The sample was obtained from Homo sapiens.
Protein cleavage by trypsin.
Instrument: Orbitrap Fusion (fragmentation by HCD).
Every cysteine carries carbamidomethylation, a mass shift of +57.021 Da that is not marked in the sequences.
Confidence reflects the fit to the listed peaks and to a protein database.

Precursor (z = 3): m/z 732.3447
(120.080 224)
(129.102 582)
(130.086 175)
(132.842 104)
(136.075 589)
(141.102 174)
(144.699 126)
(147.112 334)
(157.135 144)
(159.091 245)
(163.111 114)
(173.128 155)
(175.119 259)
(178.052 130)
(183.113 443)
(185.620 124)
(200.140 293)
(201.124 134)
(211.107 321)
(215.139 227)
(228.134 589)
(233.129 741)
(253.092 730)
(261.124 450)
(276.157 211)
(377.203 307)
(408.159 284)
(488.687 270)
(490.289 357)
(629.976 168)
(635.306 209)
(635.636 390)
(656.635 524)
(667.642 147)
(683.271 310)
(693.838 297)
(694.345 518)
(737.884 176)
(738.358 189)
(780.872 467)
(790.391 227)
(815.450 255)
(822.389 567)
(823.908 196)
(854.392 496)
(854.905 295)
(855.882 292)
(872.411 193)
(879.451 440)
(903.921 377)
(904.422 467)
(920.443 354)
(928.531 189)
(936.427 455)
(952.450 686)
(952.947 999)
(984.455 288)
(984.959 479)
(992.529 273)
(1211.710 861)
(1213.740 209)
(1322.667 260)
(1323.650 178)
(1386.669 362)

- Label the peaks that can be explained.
  147.112 is y(1) | 276.157 is y(2) | 377.203 is y(3) | 490.289 is y(4) | 879.451 is y(7) | 992.529 is y(8) | 1386.669 is y(11) | 693.838 is y(11)++ | 780.872 is y(13)++ | 854.392 is y(14)++ | 984.455 is y(16)++ | 656.635 is y(16)+++ | 228.134 is b(2) | 129.102 is y(1)-H2O | 130.086 is y(1)-NH3 | 815.450 is y(7)-CH4SO | 928.531 is y(8)-CH4SO | 1322.667 is y(11)-CH4SO | 822.389 is y(14)-CH4SO++ | 952.450 is y(16)-CH4SO++ | 211.107 is b(2)-NH3 | 200.140 is a(2) | 408.159 is int PYM[+15.9949] | 136.075 is imm Y | 952.947 is y(16)-CH4SO++ isotope | 984.959 is y(16)++ isotope

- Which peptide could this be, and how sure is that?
  #1 INPYM[+15.9949]SSPCHIEM[+15.9949]ILTEK | 99%